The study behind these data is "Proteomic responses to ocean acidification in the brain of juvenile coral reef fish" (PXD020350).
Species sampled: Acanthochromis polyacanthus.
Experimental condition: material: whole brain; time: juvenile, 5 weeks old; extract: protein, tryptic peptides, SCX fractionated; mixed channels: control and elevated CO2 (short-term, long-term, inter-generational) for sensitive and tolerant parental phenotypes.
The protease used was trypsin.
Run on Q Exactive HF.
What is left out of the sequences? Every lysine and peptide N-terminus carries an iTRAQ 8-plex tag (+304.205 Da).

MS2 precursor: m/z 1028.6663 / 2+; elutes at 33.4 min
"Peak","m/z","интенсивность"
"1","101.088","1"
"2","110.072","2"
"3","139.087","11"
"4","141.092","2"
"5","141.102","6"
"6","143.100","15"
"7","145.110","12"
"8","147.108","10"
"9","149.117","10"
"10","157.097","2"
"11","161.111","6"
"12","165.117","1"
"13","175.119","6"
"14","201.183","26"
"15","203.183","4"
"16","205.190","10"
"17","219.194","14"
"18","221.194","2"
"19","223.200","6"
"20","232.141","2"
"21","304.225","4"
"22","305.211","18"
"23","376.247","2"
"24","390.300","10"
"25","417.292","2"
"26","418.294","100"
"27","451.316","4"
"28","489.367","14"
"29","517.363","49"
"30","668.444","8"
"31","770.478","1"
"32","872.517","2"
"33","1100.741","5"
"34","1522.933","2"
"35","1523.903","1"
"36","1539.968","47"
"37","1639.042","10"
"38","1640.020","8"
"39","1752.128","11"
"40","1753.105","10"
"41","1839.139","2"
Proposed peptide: LVPGWVKPIIIGR
Estimated confidence: 99%
PTMs: only the fixed ones | Chemical formula: C85[13C]14H166N24[15N]2O20 | Share of listed intensity explained: 60% | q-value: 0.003 | Source protein: Isocitrate dehydrogenase [NADP] (A0A3Q1FSA6) | Protein positions: 182-194 | Species: Acanthochromis polyacanthus | Order not fixed by the main ion series: P3-V6, P8-I11
Fragment annotation: [(418.294, "b1"), (517.363, "b2"), (1539.968, "y11"), (305.211, "cleaved tag"), (489.367, "a2"), (390.300, "a1"), (1639.042, "y12"), (668.444, "y6"), (175.119, "y1"), (1100.741, "y7"), (232.141, "y2"), (1522.933, "y11-NH3"), (770.478, "y11(2+)")]